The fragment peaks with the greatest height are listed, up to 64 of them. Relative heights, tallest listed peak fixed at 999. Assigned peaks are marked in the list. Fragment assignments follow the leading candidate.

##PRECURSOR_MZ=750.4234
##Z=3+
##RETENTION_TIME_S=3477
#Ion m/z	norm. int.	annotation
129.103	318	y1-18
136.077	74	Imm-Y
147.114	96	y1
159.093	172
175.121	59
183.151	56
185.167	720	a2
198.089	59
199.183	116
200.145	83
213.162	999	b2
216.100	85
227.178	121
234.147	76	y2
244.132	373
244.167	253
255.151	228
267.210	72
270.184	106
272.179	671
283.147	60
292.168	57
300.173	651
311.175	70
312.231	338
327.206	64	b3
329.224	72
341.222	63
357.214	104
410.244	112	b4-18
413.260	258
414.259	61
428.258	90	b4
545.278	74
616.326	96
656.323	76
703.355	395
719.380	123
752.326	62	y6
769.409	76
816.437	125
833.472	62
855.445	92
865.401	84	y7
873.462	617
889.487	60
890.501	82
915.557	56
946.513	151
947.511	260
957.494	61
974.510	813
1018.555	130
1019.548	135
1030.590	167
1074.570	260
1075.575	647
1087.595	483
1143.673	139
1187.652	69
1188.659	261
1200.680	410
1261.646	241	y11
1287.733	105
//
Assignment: IVNTIVGYKPLSVLEEEMSK
Match confidence: 0.90
Could also be: n/a
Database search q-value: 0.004
Measured neutral mass: 2248.248 Da
Order taken from the database: I1-V2, I5-K9, P10-V13, E15-M18

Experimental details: Peptides were generated by digestion with trypsin. MS2 spectra: HCD, acquired on Orbitrap Fusion Lumos.